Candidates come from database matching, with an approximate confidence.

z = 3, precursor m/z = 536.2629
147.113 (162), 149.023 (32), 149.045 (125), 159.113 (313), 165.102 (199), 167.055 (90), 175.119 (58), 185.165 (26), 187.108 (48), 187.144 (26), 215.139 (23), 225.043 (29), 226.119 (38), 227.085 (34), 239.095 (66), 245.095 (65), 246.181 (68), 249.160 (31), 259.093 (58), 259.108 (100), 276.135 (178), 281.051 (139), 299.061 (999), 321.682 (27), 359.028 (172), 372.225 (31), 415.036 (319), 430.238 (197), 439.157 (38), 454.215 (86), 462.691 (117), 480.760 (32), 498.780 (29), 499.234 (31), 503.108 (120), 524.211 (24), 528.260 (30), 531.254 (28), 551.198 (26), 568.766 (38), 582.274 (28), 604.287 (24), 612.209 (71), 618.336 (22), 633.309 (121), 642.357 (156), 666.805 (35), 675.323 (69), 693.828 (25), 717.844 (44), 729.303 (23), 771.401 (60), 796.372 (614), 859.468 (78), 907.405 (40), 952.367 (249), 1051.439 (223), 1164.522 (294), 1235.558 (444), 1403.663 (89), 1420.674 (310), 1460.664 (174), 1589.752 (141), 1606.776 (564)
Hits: no peptide assigned
Observed mass: 1605.767 Da

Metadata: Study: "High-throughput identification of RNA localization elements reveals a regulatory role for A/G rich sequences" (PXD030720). Taxon: Mus musculus. Digestion protease: trypsin. For these measurements the instrument was Q Exactive HF. The peak lists were processed by MaxQuant, which moves fragments of known charge to their 1+ m/z.